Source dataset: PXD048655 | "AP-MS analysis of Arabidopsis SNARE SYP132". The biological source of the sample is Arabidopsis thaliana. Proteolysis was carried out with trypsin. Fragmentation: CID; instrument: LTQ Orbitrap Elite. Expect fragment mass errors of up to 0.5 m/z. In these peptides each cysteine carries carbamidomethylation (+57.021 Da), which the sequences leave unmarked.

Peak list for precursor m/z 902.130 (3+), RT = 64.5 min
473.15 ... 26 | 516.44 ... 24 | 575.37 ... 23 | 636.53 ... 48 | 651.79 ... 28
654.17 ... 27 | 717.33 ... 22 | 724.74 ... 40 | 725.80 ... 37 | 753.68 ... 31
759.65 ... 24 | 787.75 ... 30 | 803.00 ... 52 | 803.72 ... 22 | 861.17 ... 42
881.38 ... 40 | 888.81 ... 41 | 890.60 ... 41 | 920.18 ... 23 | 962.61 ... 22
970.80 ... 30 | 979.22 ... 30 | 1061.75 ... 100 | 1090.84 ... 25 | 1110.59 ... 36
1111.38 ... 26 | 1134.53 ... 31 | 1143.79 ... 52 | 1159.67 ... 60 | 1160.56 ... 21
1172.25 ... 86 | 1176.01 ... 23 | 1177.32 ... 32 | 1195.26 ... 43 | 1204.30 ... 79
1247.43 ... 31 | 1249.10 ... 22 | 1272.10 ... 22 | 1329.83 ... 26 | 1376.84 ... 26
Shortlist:
1. AGGIGEVM(ox)PAHILLGIW(kyn)SEVESPGHK	very low
Neutral mass: 2703.368 Da
Ions assigned:
575.37 → b12++
654.17 → y6
717.33 → b15++
753.68 → y7
803.00 → y22+++
1090.84 → b21++
1110.59 → y20++
1134.53 → b22++
1159.67 → y10
1160.56 → y10 iso1
1329.83 → y12